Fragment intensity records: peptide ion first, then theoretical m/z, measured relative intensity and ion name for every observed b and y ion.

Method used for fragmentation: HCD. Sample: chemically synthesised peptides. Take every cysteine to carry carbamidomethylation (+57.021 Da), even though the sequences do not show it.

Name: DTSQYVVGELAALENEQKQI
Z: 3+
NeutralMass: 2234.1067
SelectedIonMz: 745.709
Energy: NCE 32
peak_mz: [132.102, 217.082, 260.160, 388.255, 432.173, 501.267, 516.314, 595.236, 645.357, 694.304, 759.400, 793.373, 850.394, 888.442, 979.437, 1001.526, 1072.563, 1092.521, 1143.600, 1163.558, 1234.595, 1256.684]
height: [57, 100, 42, 73, 39, 7, 19, 71, 13, 65, 53, 34, 13, 41, 57, 29, 27, 18, 20, 8, 5, 7]
label: ["y1", "b2", "y2", "y3", "b4", "y8++", "y4", "b5", "y5", "b6", "y6", "b7", "b8", "y7", "b9", "y8", "y9", "b10", "y10", "b11", "b12", "y11"]

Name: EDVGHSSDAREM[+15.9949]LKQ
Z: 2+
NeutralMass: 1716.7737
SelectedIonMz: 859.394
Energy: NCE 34
peak_mz: [147.076, 245.077, 275.171, 344.145, 388.255, 401.167, 538.226, 592.252, 625.258, 659.314, 664.333, 665.770, 687.825, 712.290, 722.312, 737.359, 786.360, 794.873, 820.435, 891.472, 898.354, 1006.499, 1054.455, 1093.531, 1180.563, 1183.497, 1317.622, 1374.643, 1443.617]
height: [36, 83, 79, 5, 16, 6, 91, 15, 54, 48, 22, 22, 55, 6, 19, 88, 73, 8, 7, 56, 6, 16, 10, 46, 100, 13, 10, 16, 10]
label: ["y1", "b2", "y2", "b3", "y3", "b4", "b5", "b11++", "b6", "y11++", "y5", "b12++", "y12++", "b7", "b13++", "y13++", "b14++", "y14++", "y6", "y7", "b9", "y8", "b10", "y9", "y10", "b11", "y11", "y12", "b13"]

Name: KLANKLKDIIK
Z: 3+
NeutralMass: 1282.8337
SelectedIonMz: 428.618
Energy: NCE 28
peak_mz: [147.113, 242.186, 260.197, 308.705, 313.223, 334.726, 365.247, 373.281, 398.774, 427.266, 429.295, 486.316, 488.308, 512.829, 521.835, 555.361, 569.371, 578.377, 616.403, 668.445, 729.487, 796.540, 857.582, 911.567, 971.625, 1024.651, 1042.662]
height: [40, 6, 10, 2, 2, 2, 11, 11, 3, 8, 17, 10, 12, 23, 56, 19, 21, 100, 27, 5, 16, 2, 4, 2, 3, 3, 1]
label: ["y1", "b2", "y2", "y5++", "b3", "b6++", "y6++", "y3", "b7++", "b4", "y7++", "y8++", "y4", "b9++", "y9++", "b5", "b10++", "y10++", "y5", "b6", "y6", "b7", "y7", "b8", "y8", "b9", "y9"]

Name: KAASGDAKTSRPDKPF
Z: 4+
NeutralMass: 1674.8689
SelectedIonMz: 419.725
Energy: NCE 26
peak_mz: [166.086, 200.139, 263.139, 359.201, 382.880, 415.722, 469.241, 474.251, 492.920, 504.271, 516.599, 530.257, 538.298, 659.841, 703.357, 738.876]
height: [2, 2, 2, 2, 87, 100, 6, 18, 17, 3, 32, 22, 5, 2, 6, 2]
label: ["y1", "b2", "y2", "y9+++", "y10+++", "b9++", "y13+++", "y8++", "y14+++", "b15+++", "y15+++", "b6", "y9++", "y12++", "y13++", "y14++"]

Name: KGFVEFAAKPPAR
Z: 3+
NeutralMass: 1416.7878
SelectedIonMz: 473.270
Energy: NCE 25
peak_mz: [175.119, 186.124, 220.634, 281.155, 284.682, 320.200, 333.192, 343.209, 354.689, 355.719, 390.208, 429.253, 432.261, 440.262, 489.774, 493.775, 538.300, 543.309, 561.303, 568.357, 616.843, 622.345, 639.394, 645.354, 708.372, 710.431, 779.409, 850.446, 857.499, 978.541, 986.542]
height: [4, 2, 28, 1, 4, 3, 1, 7, 1, 3, 2, 14, 2, 100, 1, 5, 4, 8, 7, 7, 13, 3, 7, 70, 5, 4, 9, 25, 2, 4, 1]
label: ["y1", "b2", "y4++", "b5++", "y5++", "y6++", "b3", "y3", "b6++", "y7++", "b7++", "y8++", "b4", "y4", "b9++", "y9++", "b10++", "y10++", "b5", "y5", "y11++", "b12++", "y6", "y12++", "b6", "y7", "b7", "b8", "y8", "b9", "y9"]

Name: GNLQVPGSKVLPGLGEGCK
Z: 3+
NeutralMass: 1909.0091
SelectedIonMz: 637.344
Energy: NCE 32
peak_mz: [147.113, 172.072, 285.156, 307.143, 364.165, 409.197, 413.214, 493.208, 512.283, 550.229, 579.321, 651.348, 663.313, 699.874, 720.334, 749.408, 753.389, 813.438, 817.387, 869.980, 930.471, 980.552, 1029.540, 1093.636, 1301.688, 1398.741]
height: [9, 29, 25, 3, 10, 22, 9, 3, 8, 15, 4, 3, 7, 100, 16, 21, 3, 3, 87, 4, 21, 9, 12, 3, 3, 6]
label: ["y1", "b2", "b3", "y2", "y3", "y8++", "b4", "y4", "b5", "y5", "y11++", "y13++", "y6", "y14++", "y7", "y15++", "b8", "y16++", "y8", "y17++", "y9", "b10", "y10", "b11", "y13", "y14"]

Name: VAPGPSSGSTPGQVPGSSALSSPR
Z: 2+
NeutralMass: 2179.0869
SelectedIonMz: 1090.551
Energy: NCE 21
peak_mz: [272.172, 325.187, 359.204, 446.236, 509.272, 559.320, 596.304, 630.357, 717.389, 740.357, 804.421, 841.405, 928.461, 958.495, 1005.498, 1041.016, 1057.564, 1123.538, 1185.622, 1222.606, 1242.644, 1339.696, 1440.744, 1527.776, 1584.798, 1671.830, 1734.866, 1821.898, 1855.914, 1908.930, 1912.936]
height: [1, 1, 1, 1, 1, 1, 1, 1, 1, 1, 1, 5, 2, 13, 100, 2, 2, 1, 1, 7, 1, 7, 1, 1, 1, 1, 1, 1, 1, 1, 1]
label: ["y2", "b4", "y3", "y4", "b6", "y5", "b7", "y6", "y7", "b9", "y8", "b10", "y20++", "y10", "y22++", "y23++", "y11", "b13", "y12", "b14", "y13", "y14", "y15", "y16", "y17", "y18", "b20", "b21", "y20", "b22", "y21"]

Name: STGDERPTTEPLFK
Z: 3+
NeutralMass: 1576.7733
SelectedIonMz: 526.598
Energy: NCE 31
peak_mz: [147.113, 189.087, 252.663, 294.181, 361.135, 407.265, 466.758, 504.318, 544.809, 609.330, 633.361, 666.843, 695.354, 734.408, 745.878, 835.456, 932.509, 1074.470]
height: [7, 16, 1, 11, 1, 1, 1, 11, 3, 38, 1, 11, 100, 1, 11, 1, 3, 1]
label: ["y1", "b2", "y4++", "y2", "b4", "y3", "y8++", "y4", "y9++", "y10++", "y5", "y11++", "y12++", "y6", "y13++", "y7", "y8", "b10"]